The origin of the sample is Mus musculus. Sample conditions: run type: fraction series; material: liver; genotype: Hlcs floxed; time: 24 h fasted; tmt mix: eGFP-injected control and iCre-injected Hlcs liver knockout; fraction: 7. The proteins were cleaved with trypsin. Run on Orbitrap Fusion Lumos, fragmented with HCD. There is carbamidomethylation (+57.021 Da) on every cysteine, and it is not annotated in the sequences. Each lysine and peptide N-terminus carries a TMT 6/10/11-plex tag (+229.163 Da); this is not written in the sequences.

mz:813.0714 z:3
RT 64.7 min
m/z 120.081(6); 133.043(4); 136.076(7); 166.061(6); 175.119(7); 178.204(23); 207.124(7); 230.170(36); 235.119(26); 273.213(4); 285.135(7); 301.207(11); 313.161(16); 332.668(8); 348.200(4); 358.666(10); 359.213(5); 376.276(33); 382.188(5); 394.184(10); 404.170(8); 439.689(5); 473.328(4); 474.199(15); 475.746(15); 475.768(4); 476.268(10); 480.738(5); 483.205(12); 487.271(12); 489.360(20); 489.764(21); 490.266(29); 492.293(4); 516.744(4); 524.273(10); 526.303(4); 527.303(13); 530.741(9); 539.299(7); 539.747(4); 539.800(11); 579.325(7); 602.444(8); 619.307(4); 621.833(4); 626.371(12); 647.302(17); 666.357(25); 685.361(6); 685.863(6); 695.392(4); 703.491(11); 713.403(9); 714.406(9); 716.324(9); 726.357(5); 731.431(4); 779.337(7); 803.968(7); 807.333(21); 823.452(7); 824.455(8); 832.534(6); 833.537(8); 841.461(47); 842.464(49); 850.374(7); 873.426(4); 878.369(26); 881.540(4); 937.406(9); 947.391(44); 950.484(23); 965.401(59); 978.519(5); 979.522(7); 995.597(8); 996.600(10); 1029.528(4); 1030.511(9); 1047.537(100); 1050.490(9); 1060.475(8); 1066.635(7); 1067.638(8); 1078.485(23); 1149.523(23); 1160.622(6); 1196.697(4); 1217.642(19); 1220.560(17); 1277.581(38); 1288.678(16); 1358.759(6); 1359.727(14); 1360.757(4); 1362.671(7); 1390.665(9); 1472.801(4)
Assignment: EQCCASLAAGLPHFSSGLFR, almost certain, 99%
Chemical formula: C103[13C]4H166N29[15N]O31S2
Calculated monoisotopic mass: 2436.1881 Da
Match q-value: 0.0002
Protein match: Glycogen debranching enzyme (Agl, F8VPN4)
Residues: 1078-1097
Organism: Mus musculus
Precursor neutral mass: 2436.192 Da
Order taken from the database: H13-F14, G17-F19
Identified fragments:
  120.081 Imm-F
  133.043 Imm-C(cam)
  175.119 y1
  207.124 int PH-28
  230.170 intact tag
  235.119 int PH
  285.135 int HF
  348.200 int LPH
  359.213 b1
  382.188 int PHF
  475.746 y8^2+
  487.271 b2
  492.293 y4
  524.273 y9^2+
  579.325 y5
  619.307 a3
  647.302 b3
  666.357 y6
  779.337 a4
  807.333 b4
  850.374 a5
  878.369 b5
  937.406 a6
  947.391 b6-18
  950.484 y8
  965.401 b6
  1029.528 y9-18
  1030.511 y9-17
  1047.537 y9
  1050.490 a7
  1060.475 b7-18
  1078.485 b7
  1149.523 b8
  1160.622 y10
  1217.642 y11
  1220.560 b9
  1277.581 b10
  1288.678 y12
  1359.727 y13
  1362.671 a11
  1390.665 b11
  1472.801 y14